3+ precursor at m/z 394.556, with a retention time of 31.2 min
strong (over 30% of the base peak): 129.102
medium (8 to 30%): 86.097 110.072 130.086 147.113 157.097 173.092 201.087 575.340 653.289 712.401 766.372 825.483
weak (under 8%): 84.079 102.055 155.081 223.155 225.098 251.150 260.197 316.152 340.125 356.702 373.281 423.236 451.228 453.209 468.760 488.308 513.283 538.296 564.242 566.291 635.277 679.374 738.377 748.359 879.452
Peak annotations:
| m/z | ion |
|---|---|
| 147.113 | y1 +K |
| 260.197 | y2 +I |
| 373.281 | y3 +L |
| 488.308 | y4 +D |
| 575.340 | y5 +S |
| 712.401 | y6 +H |
| 356.702 | y6 2+ |
| 825.483 | y7 +L |
| 513.283 | y9 2+ +AE |
| 157.097 | b2 +GV |
| 130.086 | y1-NH3 |
| 468.760 | y8-H2O 2+ |
| 129.102 | a2 |
| 173.092 | int(AE-CO) |
| 201.087 | int(AE) |
| 223.155 | int(LH-CO) |
| 225.098 | int(HS) |
| 251.150 | int(LH) |
| 316.152 | int(SDL) |
| 340.125 | int(HSD) |
| 451.228 | int(AELH) |
| 453.209 | int(LHSD) |
| 86.097 | L/I immonium |
| 102.055 | E immonium |
| 110.072 | H immonium |
Shortlist:
#1 GVAELHSDLIK [near certain]
PTMs: none | Calculated mass: 1180.6452 Da | Bonds covered: 8 of 10 | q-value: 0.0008 | Protein's organism: Sordaria macrospora | Cleavage: one end was not made by the enzyme | Stretches of unproven order: G1-V2, A3-E4

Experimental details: Taxon: Sordaria macrospora. Experimental condition: strain: R19027 (wild type); genotype: wild type; genome: PRJNA391581; material: mycelium; time: 7 days; medium: BMM liquid medium; method: trypsin digestion, pH 8. enzyme=trypsin.